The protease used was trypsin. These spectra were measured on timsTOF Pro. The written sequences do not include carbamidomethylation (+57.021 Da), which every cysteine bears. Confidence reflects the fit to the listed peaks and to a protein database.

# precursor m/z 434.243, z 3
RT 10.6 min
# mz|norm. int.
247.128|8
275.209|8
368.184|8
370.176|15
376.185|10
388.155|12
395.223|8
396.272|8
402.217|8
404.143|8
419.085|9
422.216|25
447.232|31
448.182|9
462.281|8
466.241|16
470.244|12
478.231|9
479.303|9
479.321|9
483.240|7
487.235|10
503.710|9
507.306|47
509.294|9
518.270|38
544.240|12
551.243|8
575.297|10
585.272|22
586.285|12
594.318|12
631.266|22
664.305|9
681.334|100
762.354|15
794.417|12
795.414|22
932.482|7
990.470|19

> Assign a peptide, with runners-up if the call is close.
LKQHIYAAGGSR
Estimated confidence: 0.99

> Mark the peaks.
y5 = 447.232, y9(2+) = 466.241, b4 = 507.306, y6 = 518.270, y11(2+) = 594.318, y7-NH3 = 664.305, y7 = 681.334, y8 = 794.417

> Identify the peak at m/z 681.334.
m/z 681.334, ion y7, the last 7 residues (YAAGGSR), charge 1+.

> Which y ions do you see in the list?
y5, y6, y7, y8, y9 and y11.